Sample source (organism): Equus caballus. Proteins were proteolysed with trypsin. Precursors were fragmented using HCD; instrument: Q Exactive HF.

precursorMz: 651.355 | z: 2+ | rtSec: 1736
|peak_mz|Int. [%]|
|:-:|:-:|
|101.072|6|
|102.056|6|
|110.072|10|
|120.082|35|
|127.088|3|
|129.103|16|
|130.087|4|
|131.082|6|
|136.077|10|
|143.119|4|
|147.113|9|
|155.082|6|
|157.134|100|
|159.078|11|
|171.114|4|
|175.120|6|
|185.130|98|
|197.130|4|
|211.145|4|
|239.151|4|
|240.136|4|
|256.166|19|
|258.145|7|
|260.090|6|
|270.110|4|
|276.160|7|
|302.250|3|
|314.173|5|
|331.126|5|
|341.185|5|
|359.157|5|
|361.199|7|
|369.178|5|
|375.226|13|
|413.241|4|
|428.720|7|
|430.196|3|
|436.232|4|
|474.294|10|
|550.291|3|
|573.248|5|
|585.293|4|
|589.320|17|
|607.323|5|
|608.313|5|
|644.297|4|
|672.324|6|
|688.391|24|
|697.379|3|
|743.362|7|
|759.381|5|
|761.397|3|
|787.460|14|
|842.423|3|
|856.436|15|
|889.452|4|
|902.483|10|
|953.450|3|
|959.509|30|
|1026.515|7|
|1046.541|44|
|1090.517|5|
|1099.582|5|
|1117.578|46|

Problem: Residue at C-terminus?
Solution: Lysine, symbol K.

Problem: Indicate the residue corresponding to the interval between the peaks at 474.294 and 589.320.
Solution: gap=115.026; residue=aspartate (D); residue mass=115.027

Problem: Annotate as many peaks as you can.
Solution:
ion	m/z
E immonium	102.056
y1-18	129.103
y1-17	130.087
int. AS-28	131.082
y1	147.113
a2	157.134
int. AS	159.078
b2	185.130
b3	256.166
y2-18	258.145
int. SGD	260.090
y2	276.160
int. DVV	314.173
int. ASGD	331.126
int. SGDV	359.157
y3	375.226
int. VVDV	413.241
y4	474.294
y11-18(2+)	550.291
y5	589.320
y12-17(2+)	607.323
y6	688.391
y7	787.460
y8	902.483
y9	959.509
y10	1046.541
y11	1117.578

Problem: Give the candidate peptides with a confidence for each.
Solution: ALASGDVVDVVEK
Confidence: 99%

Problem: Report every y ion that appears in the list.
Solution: y1, y2, y3, y4, y5, y6, y7, y8, y9, y10 and y11.